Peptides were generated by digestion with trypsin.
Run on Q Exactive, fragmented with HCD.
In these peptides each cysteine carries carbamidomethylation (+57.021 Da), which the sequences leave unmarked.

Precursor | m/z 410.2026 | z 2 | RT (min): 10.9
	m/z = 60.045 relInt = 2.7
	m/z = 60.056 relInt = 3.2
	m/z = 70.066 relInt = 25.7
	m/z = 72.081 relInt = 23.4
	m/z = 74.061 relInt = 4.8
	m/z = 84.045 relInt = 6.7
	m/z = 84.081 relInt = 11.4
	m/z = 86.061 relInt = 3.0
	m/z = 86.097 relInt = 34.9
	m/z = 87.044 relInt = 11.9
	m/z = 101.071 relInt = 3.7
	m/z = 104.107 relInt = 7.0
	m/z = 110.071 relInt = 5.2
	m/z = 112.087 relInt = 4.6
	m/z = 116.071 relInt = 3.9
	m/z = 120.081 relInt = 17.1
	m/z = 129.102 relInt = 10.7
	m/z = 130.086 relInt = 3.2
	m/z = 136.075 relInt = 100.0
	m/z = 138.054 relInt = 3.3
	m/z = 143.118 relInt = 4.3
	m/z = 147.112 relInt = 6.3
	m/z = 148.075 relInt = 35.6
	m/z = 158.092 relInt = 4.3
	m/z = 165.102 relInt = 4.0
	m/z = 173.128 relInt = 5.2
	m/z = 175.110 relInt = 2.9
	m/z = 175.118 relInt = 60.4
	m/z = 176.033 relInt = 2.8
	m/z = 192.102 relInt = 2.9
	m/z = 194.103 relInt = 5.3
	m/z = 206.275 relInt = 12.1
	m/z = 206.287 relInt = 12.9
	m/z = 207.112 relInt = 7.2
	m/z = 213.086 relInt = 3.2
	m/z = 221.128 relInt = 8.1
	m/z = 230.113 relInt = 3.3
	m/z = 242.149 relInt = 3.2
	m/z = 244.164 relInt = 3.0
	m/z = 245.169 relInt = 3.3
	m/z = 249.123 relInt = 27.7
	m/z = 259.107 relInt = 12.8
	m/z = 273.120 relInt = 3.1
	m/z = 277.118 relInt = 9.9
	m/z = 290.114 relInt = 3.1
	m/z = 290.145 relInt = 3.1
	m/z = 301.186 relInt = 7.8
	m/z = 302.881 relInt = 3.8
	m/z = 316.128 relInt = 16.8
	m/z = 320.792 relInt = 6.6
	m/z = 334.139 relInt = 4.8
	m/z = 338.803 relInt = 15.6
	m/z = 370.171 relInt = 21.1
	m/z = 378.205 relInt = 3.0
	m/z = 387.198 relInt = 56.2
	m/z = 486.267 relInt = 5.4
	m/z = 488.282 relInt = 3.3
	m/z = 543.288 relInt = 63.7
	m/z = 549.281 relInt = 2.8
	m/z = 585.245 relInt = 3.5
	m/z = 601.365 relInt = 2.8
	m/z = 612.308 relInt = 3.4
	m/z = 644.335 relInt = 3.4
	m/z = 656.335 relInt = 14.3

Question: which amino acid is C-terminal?
R, that is, arginine.

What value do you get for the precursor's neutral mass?
It is 818.391 Da, since (m/z − 1.00728) × 2 gives that value.

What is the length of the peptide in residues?
Peptide length = 7 residues.

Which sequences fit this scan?
YP(ox)GVPDR
Estimated confidence: 90%

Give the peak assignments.
175.118 [y1]; 290.145 [y2]; 387.198 [y3]; 486.267 [y4]; 543.288 [y5]; 656.335 [y6]; 277.118 [b2]; 334.139 [b3]; 158.092 [y1-NH3]; 273.120 [y2-NH3]; 370.171 [y3-NH3]; 259.107 [b2-H2O]; 316.128 [b3-H2O]; 249.123 [a2]; 213.086 [int. PD]; 70.066 [imm. P]; 72.081 [imm. V]; 112.087 [imm. R-NH3]; 136.075 [imm. Y]

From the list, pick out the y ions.
y1, y2, y3, y4, y5 and y6.